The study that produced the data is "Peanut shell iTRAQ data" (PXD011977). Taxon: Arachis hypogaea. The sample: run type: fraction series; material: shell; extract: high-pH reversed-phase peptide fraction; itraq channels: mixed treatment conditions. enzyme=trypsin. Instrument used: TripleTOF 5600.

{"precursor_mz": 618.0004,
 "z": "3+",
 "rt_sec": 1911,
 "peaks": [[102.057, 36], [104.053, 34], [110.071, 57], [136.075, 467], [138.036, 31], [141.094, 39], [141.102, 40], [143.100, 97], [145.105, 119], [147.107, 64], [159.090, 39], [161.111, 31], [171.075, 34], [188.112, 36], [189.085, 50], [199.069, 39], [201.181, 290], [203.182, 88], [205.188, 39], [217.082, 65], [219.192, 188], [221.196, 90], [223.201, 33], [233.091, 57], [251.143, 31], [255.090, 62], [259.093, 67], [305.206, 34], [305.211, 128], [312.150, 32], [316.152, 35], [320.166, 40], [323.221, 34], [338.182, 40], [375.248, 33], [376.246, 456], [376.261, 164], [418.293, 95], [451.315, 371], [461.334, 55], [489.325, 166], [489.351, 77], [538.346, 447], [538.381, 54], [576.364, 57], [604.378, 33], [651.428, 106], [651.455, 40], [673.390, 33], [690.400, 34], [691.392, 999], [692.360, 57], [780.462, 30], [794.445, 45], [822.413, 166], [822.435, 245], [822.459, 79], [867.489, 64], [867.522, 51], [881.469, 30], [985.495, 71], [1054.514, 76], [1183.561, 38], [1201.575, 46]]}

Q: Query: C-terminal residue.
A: Lysine, i.e. K.

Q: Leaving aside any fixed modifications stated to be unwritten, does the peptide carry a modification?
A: Affirmative: an iTRAQ 8-plex tag on the N-terminus and an iTRAQ 8-plex tag on K11.

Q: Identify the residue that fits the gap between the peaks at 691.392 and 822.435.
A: Difference 131.043, in line with methionine (M) (residue mass 131.040).

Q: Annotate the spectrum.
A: {"451.32": "y1", "538.35": "y2", "651.43": "y3", "780.46": "y4", "867.52": "y5", "376.25": "b1", "489.33": "b2", "576.36": "b3", "691.39": "b4", "822.44": "b5", "985.50": "b6", "1201.58": "b8", "673.39": "b4-H2O", "1054.51": "b7-H2O", "1183.56": "b8-H2O", "461.33": "a2", "189.09": "int. SE-CO", "199.07": "int. SE-H2O", "217.08": "int. SE", "104.05": "M immonium", "136.08": "Y immonium", "305.21": "tag ion"}

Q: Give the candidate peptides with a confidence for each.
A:
- [+304.2054]-AISDMYSELSK[+304.2054] [99%]